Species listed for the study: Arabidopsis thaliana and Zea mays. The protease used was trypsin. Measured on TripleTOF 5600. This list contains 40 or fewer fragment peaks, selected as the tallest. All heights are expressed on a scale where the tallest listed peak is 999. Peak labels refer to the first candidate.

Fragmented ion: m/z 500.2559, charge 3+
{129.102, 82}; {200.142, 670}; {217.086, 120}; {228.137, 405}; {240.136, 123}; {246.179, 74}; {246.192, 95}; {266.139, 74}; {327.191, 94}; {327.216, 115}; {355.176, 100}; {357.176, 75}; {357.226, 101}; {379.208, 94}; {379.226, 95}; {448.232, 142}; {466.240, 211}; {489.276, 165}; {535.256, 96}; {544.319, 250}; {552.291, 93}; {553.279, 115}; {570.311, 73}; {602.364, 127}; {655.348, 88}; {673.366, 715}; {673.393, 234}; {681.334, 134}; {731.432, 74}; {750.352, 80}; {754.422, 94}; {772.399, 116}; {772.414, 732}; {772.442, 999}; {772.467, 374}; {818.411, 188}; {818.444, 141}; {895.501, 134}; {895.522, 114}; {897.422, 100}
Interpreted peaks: 246.179: y2 +KV; 489.276: y4 +DQ; 602.364: y5 +L; 818.411: y7 +SE; 379.208: b4; 466.240: b5 +S; 553.279: b6 +S; 681.334: b7 +Q; 897.422: b9 +SE; 357.226: y3-NH3; 448.232: b5-H2O; 535.256: b6-H2O; 750.352: b8-H2O; 357.176: int. LDQ
Best candidate: HGALSSQSELDQKV 99%
PTMs: none
Formula: C62H103N19O24
Monoisotopic mass: 1497.7423 Da
Precursor mass error: +2.4 ppm
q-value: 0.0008
Observed mass: 1497.746 Da